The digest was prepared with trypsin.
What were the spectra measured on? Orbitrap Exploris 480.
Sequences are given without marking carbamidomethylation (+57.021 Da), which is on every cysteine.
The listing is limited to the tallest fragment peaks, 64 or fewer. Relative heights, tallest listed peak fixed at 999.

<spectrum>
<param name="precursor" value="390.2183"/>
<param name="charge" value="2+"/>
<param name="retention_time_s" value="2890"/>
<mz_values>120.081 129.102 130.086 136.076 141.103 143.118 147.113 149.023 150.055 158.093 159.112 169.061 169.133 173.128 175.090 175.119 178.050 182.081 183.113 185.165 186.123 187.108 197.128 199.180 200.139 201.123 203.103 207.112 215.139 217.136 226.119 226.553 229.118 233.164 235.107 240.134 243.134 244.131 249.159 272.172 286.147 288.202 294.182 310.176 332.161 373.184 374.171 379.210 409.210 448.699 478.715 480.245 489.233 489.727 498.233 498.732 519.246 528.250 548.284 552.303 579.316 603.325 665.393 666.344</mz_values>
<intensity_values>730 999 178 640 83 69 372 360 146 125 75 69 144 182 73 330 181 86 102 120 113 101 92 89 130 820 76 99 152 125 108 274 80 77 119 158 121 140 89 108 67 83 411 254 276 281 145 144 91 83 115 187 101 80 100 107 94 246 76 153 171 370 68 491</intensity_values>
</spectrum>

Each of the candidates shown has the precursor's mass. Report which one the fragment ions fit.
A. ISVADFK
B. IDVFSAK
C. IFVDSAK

A fits best. Counting the matched b and y ions gives 7 for A, 3 for B and 2 for C.

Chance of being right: 99%
Peaks accounted for: 120.081 (imm. F), 129.102 (y1-H2O), 130.086 (y1-NH3), 147.113 (y1), 173.128 (a2), 183.113 (b2-H2O), 201.123 (b2), 294.182 (y2), 409.210 (y3), 480.245 (y4), 579.316 (y5), 666.344 (y6)